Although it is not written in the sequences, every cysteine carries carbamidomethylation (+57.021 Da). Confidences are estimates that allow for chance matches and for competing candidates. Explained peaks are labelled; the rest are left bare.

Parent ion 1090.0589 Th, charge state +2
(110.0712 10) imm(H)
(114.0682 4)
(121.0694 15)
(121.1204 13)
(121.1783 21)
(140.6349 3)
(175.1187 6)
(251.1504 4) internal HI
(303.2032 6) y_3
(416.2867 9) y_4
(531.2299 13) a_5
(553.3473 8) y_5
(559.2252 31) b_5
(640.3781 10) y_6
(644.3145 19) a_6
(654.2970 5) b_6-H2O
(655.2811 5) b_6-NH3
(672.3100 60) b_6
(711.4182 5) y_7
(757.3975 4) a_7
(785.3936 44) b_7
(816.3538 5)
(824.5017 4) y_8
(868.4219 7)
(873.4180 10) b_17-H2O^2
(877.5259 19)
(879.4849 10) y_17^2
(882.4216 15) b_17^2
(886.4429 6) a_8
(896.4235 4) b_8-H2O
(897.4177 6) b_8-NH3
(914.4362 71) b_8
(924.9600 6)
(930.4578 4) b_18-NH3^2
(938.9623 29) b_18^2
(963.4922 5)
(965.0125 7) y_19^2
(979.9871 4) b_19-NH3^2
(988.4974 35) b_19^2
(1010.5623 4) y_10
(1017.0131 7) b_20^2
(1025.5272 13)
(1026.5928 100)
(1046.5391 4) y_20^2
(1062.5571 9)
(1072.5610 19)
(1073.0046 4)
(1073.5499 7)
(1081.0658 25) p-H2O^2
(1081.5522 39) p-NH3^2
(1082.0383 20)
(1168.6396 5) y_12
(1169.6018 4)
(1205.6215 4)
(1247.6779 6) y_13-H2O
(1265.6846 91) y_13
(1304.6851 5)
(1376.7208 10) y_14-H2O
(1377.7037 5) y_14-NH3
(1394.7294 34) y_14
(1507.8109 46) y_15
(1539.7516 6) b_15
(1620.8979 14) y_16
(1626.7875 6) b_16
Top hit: SYGNHIIEPGTGELASHLVGK
ID confidence: almost certain
Chemical formula: C96H151N27O31
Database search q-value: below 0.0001
Residues the ladder does not order: G3-N4, G10-T11, G12-E13

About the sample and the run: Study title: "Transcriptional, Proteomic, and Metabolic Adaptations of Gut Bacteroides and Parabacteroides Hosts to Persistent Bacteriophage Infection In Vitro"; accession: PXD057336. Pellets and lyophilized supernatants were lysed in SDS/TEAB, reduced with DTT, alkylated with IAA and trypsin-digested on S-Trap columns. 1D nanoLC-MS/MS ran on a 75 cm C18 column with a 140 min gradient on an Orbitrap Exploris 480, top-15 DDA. Enzymatic digestion was performed using trypsin. MS2 spectra: HCD, acquired on Orbitrap Exploris 480.